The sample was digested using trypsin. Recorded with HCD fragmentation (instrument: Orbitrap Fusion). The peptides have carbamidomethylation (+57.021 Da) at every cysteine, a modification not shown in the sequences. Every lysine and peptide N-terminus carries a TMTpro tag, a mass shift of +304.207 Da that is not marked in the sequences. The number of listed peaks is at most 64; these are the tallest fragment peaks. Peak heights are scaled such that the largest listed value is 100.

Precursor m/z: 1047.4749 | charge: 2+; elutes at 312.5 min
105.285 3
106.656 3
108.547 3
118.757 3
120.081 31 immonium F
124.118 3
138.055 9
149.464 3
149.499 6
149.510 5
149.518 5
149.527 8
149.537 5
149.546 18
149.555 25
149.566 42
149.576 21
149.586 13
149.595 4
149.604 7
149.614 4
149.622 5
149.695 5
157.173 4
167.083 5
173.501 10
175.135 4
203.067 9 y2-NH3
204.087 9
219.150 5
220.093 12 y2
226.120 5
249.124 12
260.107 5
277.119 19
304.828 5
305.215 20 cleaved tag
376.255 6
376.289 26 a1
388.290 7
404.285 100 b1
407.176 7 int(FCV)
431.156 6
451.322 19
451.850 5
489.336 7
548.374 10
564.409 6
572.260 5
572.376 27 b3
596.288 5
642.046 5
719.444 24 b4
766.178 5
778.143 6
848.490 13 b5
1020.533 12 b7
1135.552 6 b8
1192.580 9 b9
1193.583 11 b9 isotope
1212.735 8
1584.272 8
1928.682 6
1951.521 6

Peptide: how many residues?
Residue count: 16.

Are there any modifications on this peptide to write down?
No, none to report.

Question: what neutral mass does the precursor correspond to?
Neutral mass: 2092.935 Da; formula: (m/z − 1.00728) × 2.

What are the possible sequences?
VPAFEGDDGFCVFESN
Assignment confidence: 99%

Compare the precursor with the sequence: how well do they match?
Calculated m/z 1047.4759 implies an error of -1.0 ppm.

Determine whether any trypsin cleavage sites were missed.
It has none.